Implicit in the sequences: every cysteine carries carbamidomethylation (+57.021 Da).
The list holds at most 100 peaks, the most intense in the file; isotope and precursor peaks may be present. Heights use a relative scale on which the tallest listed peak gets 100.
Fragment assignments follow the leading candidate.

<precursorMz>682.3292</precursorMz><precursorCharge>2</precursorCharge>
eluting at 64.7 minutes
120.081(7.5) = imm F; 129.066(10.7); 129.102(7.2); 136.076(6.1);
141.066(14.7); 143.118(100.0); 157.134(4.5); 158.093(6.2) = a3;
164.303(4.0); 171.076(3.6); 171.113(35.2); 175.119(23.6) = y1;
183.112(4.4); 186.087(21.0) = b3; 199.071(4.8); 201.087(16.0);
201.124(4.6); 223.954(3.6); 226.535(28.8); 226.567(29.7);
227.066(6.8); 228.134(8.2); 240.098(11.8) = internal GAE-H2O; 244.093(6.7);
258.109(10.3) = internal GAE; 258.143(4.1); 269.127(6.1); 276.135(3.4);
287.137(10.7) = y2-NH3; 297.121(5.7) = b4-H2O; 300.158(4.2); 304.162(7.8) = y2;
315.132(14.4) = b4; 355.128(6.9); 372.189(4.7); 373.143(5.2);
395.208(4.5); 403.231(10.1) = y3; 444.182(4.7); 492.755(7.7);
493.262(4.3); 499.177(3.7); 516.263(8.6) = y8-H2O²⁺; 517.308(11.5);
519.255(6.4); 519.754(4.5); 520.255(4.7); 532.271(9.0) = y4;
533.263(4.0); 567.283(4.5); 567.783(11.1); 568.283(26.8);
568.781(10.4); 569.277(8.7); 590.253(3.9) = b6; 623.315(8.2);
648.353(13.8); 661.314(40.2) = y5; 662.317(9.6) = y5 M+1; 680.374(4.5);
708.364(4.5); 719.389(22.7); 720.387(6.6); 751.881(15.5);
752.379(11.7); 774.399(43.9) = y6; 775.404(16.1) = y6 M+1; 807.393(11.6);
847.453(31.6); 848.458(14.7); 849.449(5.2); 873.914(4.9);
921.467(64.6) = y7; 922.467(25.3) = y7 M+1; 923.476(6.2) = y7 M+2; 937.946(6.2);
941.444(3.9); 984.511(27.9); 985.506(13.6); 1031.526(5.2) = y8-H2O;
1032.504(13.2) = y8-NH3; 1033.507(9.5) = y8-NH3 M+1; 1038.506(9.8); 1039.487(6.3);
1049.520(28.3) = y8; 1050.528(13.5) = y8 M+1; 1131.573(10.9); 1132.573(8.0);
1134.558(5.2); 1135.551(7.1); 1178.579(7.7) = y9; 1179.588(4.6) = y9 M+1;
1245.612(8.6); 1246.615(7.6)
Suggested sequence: GGAEQFIEEVER [0.99]
PTMs: none; Chemical formula: C58H90N16O22; Calculated mass: 1362.6416 Da; Precursor error: +1.7 ppm; Explained intensity: 38%; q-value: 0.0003; Observed mass: 1362.644 Da; Order not fixed by the main ion series: G1-A3

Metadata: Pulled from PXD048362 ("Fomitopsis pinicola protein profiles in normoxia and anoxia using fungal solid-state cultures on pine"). In terms of species, the sample is from Fomitopsis pinicola. The peptides result from digestion with trypsin. Source instrument: Orbitrap Exploris 480.